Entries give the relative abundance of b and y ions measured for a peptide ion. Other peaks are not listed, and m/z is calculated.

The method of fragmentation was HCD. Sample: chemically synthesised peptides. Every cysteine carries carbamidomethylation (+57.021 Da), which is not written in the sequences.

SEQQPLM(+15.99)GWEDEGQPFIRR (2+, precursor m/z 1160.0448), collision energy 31
[1002.5479, 100] "y8"
[175.1190, 49] "y1"
[873.5054, 38] "y7"
[345.1405, 23] "b3"
[473.1991, 22] "b4"
[923.9489, 21] "y15^2"
[688.4253, 16] "y5"
[217.0819, 13] "b2"
[1117.5748, 13] "y9"
[745.3628, 12] "y12^2"
[1052.0074, 12] "y17^2"
[683.3359, 11] "b6"
[830.3713, 10] "b7"
[716.8521, 6] "y11^2"
[331.2201, 5] "y2"
[570.2518, 5] "b5"

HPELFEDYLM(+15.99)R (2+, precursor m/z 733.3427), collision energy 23
[664.8132, 100] "y10^2"
[235.1190, 68] "b2"
[1231.5664, 27] "y9"
[598.3018, 17] "y4"
[1328.6191, 14] "y10"
[1102.5238, 10] "y8"
[989.4397, 9] "y7"
[868.3835, 7] "b7"
[713.3287, 6] "y5"
[477.2456, 5] "b4"
[842.3713, 5] "y6"
[175.1190, 4] "y1"
[364.1616, 4] "b3"
[624.3140, 2] "b5"
[753.3566, 2] "b6"
[435.2384, 1] "y3"
[616.2868, 1] "y9^2"

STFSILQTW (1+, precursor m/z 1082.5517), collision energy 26
[649.3555, 100] "b6"
[878.4618, 93] "b8"
[536.2715, 91] "b5"
[777.4141, 63] "b7"
[306.1448, 52] "y2"
[423.1874, 50] "b4"
[434.2034, 50] "y3"
[547.2875, 50] "y4"
[205.0972, 20] "y1"
[336.1554, 15] "b3"
[660.3715, 13] "y5"
[894.4720, 9] "y7"
[189.0870, 4] "b2"

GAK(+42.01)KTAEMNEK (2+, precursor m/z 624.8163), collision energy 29
[822.3662, 100] "y7"
[299.1714, 76] "b3"
[950.4612, 73] "y8"
[560.7870, 60] "y9^2"
[721.3185, 25] "y6"
[147.1128, 22] "y1"
[521.2388, 20] "y4"
[551.7635, 13] "b10^2"
[276.1554, 12] "y2"
[390.1983, 12] "y3"
[1102.5198, 12] "b10"
[596.3055, 11] "y10^2"
[650.2814, 11] "y5"
[528.3140, 9] "b5"
[129.0659, 8] "b2"
[728.3937, 8] "b7"
[859.4342, 5] "b8"
[300.1792, 4] "b6^2"
[973.4772, 4] "b9"
[427.2664, 3] "b4"
[599.3511, 3] "b6"
[475.7342, 2] "y8^2"